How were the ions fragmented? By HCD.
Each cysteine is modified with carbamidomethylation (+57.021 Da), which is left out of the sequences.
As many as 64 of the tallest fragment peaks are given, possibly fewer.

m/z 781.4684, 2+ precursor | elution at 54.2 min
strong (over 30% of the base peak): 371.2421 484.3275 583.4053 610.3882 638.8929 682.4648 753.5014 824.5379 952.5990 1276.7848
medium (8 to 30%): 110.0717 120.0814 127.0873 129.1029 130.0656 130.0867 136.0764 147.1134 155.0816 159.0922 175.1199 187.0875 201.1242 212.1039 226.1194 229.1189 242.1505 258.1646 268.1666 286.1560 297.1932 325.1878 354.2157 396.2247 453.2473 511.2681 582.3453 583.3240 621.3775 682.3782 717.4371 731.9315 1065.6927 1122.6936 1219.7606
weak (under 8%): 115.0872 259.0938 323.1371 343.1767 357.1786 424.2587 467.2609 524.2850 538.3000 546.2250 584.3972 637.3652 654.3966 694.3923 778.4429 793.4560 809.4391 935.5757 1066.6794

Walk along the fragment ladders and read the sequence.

Precursor m/z 781.4684, charge 2+, neutral mass 1560.922 Da.

Beginning at water plus a proton (19.018), read the y ions from the C-terminus:
y1 175.1199: +156.1021 = R
y3 371.2421: +196.1222 = a gap consistent with P + V
y4 484.3275: +113.0854 = L/I
y6 682.4648: +198.1373 = a gap consistent with V + V
y7 753.5014: +71.0366 = A
y8 824.5379: +71.0365 = A
y9 952.5990: +128.0611 = Q
y10 1065.6927: +113.0937 = L/I
y12 1219.7606: +154.0679 = a gap consistent with G + P
y13 1276.7848: +57.0242 = G
Remaining mass between the last y ion and MH+: 285.14 = a gap consistent with E + R, or V + W

From the N-terminus, the b series, with one proton (1.007) as its origin:
b2 286.1560: +285.1487 = a gap consistent with E + R, or V + W
b3 343.1767: +57.0207 = G
b(n) 809.4391: +466.2624 = a gap, not read here

So far the sequence reads <gap 285.1487>G<gap 154.0679>LQAA<gap 198.1373>L<gap 196.1222>R, with masses in place of the unread parts. I and L are not distinguished.

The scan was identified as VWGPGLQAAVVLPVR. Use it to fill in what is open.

VW accounts for the 285.1487 gap (calc. 285.148).
PG accounts for the 154.0679 gap (calc. 154.074).
VV accounts for the 198.1373 gap (calc. 198.137).
PV accounts for the 196.1222 gap (calc. 196.121).
Calculated mass 1560.914 Da; observed 1560.922 Da.

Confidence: high
Fragment matches: 175.12 = y1, 371.24 = y3, 484.33 = y4, 682.46 = y6, 753.50 = y7, 824.54 = y8, 952.60 = y9, 1065.69 = y10, 1122.69 = y11, 1219.76 = y12, 610.39 = y12^2, 1276.78 = y13, 638.89 = y13^2, 731.93 = y14^2, 286.16 = b2, 343.18 = b3, 809.44 = b8, 354.22 = y3-NH3, 935.58 = y9-NH3, 258.16 = a2, 127.09 = internal GP-CO, 155.08 = internal GP, 212.10 = internal GPG, 242.15 = internal LQ, 268.17 = internal PGL, 325.19 = internal GPGL, 396.22 = internal PGLQ, 467.26 = internal PGLQA, 538.30 = internal PGLQAA, 159.09 = immonium W